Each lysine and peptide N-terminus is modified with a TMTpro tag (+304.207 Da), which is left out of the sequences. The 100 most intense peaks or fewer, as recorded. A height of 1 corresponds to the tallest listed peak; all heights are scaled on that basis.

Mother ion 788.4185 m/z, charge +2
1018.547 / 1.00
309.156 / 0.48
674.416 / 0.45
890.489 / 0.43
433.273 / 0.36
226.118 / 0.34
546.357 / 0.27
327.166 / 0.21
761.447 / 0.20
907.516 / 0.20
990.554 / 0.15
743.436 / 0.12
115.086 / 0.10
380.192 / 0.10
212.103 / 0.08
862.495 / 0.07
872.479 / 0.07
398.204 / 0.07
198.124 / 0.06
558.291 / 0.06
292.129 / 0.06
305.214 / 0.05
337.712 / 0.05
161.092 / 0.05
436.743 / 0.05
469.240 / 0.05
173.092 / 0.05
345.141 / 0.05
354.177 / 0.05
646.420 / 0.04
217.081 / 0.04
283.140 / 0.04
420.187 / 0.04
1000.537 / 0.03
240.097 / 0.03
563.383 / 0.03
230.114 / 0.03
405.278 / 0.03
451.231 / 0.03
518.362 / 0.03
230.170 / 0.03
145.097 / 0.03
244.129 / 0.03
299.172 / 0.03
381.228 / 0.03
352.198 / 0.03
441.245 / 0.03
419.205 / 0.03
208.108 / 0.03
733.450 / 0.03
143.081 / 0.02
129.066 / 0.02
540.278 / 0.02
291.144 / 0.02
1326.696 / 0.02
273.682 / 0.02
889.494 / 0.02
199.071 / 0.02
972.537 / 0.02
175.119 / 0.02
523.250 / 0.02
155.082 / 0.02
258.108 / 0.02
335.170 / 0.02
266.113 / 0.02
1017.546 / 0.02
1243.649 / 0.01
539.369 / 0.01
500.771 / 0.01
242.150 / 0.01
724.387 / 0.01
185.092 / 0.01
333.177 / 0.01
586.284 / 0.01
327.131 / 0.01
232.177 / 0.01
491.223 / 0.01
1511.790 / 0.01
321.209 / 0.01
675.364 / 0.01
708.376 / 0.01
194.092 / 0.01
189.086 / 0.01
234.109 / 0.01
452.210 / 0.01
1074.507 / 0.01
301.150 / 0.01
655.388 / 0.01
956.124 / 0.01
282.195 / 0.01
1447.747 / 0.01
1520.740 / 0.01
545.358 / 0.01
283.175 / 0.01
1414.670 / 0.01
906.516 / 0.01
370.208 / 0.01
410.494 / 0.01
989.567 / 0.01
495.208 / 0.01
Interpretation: QLQSEQPQTAAA
Estimated probability: 0.99
Also possible: nothing close
Modified residues: only the fixed ones; Molecular formula: C60[13C]7H111N17[15N]2O24; Calculated monoisotopic mass: 1574.8225 Da; Share of listed intensity explained: 79%; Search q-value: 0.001; Source protein: V-type proton ATPase subunit H (Atp6v1h, Q8BVE3); Protein positions: 470-481; Neutral mass: 1574.822 Da; Specificity: one end was not made by the enzyme
Explained peaks:
- y2, 161.092
- y4, 333.177
- y6, 558.291
- b1, 433.273
- b2, 546.357
- b3, 674.416
- b4, 761.447
- b5, 890.489
- b6, 1018.547
- b8, 1243.649
- y2-H2O, 143.081
- y6-H2O, 540.278
- b4-H2O, 743.436
- b5-H2O, 872.479
- b6-H2O, 1000.537
- b9-H2O, 1326.696
- a1, 405.278
- a2, 518.362
- a3, 646.420
- a4, 733.450
- a5, 862.495
- a6, 990.554
- int(TA-CO), 145.097
- int(TA-H2O), 155.082
- int(TA), 173.092
- int(SE-CO), 189.086
- int(QP-CO), 198.124
- int(SE-H2O), 199.071
- int(QT-H2O), 212.103
- int(SE), 217.081
- int(QP), 226.118
- int(QT), 230.114
- int(EQ-H2O), 240.097
- int(LQ), 242.150
- int(TAA), 244.129
- int(EQ), 258.108
- int(QTA-H2O), 283.140
- int(QTA), 301.150
- int(PQT-H2O), 309.156
- int(QSE-H2O), 327.131
- int(PQT), 327.166
- int(QSE), 345.141
- int(QPQ), 354.177
- int(PQTA), 398.204
- int(PQTAA), 469.240
- intact tag, 305.214

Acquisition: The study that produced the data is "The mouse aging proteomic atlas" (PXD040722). Biological source: Mus musculus. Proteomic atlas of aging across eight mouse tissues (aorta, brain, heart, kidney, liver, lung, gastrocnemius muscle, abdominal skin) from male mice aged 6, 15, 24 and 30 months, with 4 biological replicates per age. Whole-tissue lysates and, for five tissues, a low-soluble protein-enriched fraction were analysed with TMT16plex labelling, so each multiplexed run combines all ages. The sample: strain: C57BL/6J; genotype: wild type; mixed in run: ages 6, 15, 24 and 30 months. Protein digestion was performed with trypsin. Acquisition was done on Orbitrap Fusion Lumos.